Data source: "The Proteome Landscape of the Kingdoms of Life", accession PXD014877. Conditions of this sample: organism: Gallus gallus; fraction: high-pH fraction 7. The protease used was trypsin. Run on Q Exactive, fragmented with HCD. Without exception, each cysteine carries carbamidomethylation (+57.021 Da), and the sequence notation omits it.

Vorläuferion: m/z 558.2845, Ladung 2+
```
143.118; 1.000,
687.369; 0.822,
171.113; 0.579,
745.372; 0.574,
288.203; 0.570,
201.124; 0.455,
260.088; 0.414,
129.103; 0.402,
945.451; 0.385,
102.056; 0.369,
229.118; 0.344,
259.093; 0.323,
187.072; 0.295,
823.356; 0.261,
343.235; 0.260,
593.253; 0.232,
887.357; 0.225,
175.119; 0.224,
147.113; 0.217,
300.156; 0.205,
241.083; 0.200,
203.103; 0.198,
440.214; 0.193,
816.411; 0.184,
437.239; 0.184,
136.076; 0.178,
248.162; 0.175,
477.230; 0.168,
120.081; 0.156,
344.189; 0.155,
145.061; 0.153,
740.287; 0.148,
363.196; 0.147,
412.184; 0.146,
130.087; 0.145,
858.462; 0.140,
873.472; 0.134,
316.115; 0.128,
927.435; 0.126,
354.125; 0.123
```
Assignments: {"147.113": "y1 +K", "248.162": "y2 +T", "477.230": "y4 +ND", "687.369": "y6 +PL", "344.189": "y6++", "816.411": "y7 +E", "945.451": "y8 +E", "171.113": "b2 +AV", "300.156": "b3 +E", "129.103": "y1-H2O", "130.087": "y1-NH3", "927.435": "y8-H2O", "143.118": "a2", "440.214": "int(PLND)", "102.056": "immonium E"}
Best hit: AVEEPLNDTK
ID confidence: 99%
Modifications: none
Mass error: +3.4 ppm
Matched intensity: 45%
Species: Gallus gallus
Observed mass: 1114.554 Da
Order taken from the database: A1-V2, P5-L6, N7-D8
Probably co-isolated: VEFM(+15.99)DDTSR (2+, m/z 558.24): y1 175.119, b2 229.118, y3 363.196, y5 593.253, y6 740.287, y7 887.357